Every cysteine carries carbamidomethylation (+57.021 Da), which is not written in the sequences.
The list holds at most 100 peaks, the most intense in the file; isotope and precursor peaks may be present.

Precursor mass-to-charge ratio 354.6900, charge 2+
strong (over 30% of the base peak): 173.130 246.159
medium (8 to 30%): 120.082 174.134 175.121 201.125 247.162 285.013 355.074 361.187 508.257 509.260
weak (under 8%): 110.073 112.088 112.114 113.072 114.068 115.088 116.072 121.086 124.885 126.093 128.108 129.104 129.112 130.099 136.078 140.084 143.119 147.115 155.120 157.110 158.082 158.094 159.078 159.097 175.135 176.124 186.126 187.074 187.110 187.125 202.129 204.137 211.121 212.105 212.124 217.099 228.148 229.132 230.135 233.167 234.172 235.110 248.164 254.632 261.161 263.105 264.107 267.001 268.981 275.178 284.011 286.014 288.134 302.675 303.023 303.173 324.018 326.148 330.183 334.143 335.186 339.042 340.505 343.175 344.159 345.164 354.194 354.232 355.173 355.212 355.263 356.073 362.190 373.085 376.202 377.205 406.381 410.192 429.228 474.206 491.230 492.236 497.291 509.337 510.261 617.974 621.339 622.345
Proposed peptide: SLFDAR, 95%
Modified residues: none; Chemical formula: C31H49N9O10; Precursor error: +7.3 ppm; Intensity explained: 79%; Bond coverage: 5 of 5; Observed mass: 707.365 Da; Order not shown by the fragments: none
Identified fragments: Imm-R-NH3 = 112.088, Imm-F = 120.082, Imm-F isotope = 121.086, y1-H2O = 157.110, y1-NH3 = 158.094, internal-DA-CO = 159.078, y1-NH3 isotope = 159.097, a2 = 173.130, a2 isotope = 174.134, y1 = 175.121, a2 2nd isotope = 175.135, y1 isotope = 176.124, internal-DA = 187.074, b2 = 201.125, b2 isotope = 202.129, y2-H2O = 228.148, y2-NH3 = 229.132, y2-NH3 isotope = 230.135, internal-LF-CO = 233.167, internal-LF-CO isotope = 234.172, internal-FD-CO = 235.110, y2 = 246.159, y2 isotope = 247.162, y2 2nd isotope = 248.164, y4(2+) = 254.632, internal-LF = 261.161, internal-FD = 263.105, internal-FD isotope = 264.107, b3-H2O = 330.183, internal-FDA = 334.143, y3-H2O = 343.175, y3-NH3 = 344.159, y3-NH3 isotope = 345.164, y3 = 361.187, y3 isotope = 362.190, y4-NH3 = 491.230, y4-NH3 isotope = 492.236, y4 = 508.257, y4 isotope = 509.260, y4 2nd isotope = 510.261, y5 = 621.339, y5 isotope = 622.345

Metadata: Origin (species): Homo sapiens. The sample was digested using trypsin. How were the ions fragmented? By HCD.